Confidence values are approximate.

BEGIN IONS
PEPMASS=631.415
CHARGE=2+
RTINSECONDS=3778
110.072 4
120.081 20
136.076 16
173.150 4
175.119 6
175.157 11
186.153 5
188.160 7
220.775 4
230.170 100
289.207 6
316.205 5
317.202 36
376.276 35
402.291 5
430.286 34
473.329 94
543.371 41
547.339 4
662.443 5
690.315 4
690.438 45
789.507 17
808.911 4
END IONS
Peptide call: [TMT6plex]-SLLFVPK[TMT6plex] (confident, 99%)
Modified residues: a TMT 6/10/11-plex tag on the N-terminus and a TMT 6/10/11-plex tag on K7; Molecular formula: C56[13C]8H106N10[15N]2O13; Theoretical neutral mass: 1260.8211 Da; Matched intensity: 86%; Bond coverage: 6 of 6; Measured neutral mass: 1260.815 Da
Assignments: imm(F) at 120.081 | whole tag at 230.170 | a1 at 289.207 | b1 at 317.202 | y1 at 376.276 | a2 at 402.291 | b2 at 430.286 | y2 at 473.329 | b3 at 543.371 | a4 at 662.443 | b4 at 690.438 | b5 at 789.507

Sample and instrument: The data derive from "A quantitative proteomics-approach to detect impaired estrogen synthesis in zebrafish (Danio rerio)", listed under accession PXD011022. The specimen is from Danio rerio. Experimental condition: material: testis; time: 21 days exposure. Peptides were produced with trypsin as the protease. The instrument in this experiment was Q Exactive.